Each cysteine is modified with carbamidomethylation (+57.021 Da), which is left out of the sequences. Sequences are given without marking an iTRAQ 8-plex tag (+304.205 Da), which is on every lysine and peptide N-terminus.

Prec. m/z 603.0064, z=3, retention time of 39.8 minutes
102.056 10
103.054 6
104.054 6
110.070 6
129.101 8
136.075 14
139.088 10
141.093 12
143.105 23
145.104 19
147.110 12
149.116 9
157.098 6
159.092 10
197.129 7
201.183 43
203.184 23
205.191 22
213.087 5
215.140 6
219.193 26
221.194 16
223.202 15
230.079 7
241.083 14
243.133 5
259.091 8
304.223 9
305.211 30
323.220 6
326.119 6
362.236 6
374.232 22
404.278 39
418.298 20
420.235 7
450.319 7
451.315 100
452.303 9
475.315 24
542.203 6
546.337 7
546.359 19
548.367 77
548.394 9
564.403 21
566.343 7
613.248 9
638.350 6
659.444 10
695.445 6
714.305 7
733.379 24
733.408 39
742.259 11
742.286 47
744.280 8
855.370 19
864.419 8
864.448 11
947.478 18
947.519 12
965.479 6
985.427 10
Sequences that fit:
1. VAEEMTFFPK (probable, 90%)
Modified residues: only the fixed ones; Explained intensity: 34%; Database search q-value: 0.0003; Order taken from the database: none
Fragment ions: 104.054 is M immonium, 305.211 is whole tag, 404.278 is b1, 451.315 is y1, 475.315 is b2, 548.367 is y2, 695.445 is y3, 733.408 is b4, 864.448 is b5, 947.478 is b6-H2O, 965.479 is b6

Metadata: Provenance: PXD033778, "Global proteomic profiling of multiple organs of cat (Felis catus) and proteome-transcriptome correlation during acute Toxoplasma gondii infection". The biological source of the sample is Felis catus. Experimental condition: time: 7 days post-infection. Digestion: trypsin. Run on TripleTOF 5600.